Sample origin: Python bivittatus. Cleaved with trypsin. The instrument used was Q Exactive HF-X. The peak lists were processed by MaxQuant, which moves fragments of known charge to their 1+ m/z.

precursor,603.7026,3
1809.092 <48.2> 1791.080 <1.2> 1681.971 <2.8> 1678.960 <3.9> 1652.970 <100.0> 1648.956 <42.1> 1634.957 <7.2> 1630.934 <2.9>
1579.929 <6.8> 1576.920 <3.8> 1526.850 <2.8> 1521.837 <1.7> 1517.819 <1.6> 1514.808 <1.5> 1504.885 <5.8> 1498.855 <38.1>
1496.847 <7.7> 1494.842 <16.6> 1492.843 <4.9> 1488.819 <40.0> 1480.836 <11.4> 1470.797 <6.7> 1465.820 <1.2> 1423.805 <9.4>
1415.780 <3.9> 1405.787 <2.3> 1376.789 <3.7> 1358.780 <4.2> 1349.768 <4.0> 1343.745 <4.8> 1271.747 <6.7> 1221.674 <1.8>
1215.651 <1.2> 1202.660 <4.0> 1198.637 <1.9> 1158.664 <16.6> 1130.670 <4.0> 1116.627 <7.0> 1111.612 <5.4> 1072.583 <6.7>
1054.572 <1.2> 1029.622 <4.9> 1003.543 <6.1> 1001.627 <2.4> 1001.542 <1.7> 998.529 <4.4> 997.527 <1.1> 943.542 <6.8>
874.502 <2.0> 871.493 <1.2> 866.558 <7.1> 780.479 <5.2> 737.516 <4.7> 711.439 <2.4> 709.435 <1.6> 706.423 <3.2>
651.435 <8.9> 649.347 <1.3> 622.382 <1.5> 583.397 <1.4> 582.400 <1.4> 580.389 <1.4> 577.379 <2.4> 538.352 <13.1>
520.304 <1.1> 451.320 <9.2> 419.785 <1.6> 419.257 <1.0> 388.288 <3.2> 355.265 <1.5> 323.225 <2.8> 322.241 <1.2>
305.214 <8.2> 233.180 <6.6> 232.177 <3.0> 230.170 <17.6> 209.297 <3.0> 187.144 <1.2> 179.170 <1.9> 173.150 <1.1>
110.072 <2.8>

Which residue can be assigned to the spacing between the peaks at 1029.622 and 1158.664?
The step is 129.042; glutamate (E) has residue mass 129.043 and matches it.

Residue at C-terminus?
Lysine, written K.

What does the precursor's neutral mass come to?
1808.086 Da, from (m/z − 1.00728) × 3.

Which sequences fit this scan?
(+304.21)-K(+304.21)EYELSK(+304.21)
Match confidence: secure

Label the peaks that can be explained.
{"1809.092": "prec+", "1158.664": "b4+", "538.352": "y2+", "451.320": "y1+", "651.435": "y3+", "305.214": "whole tag", "866.558": "b2+", "943.542": "y5+", "1072.583": "y6+", "1271.747": "b5+", "780.479": "y4+", "1029.622": "b3+", "737.516": "b1+", "1358.780": "b6+", "1130.670": "a4+", "1001.627": "a3+", "1054.572": "y6-H2O+"}

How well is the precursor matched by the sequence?
The expected m/z is 603.7028, making the error -0.3 ppm.

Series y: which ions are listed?
y1, y2, y3, y4, y5 and y6.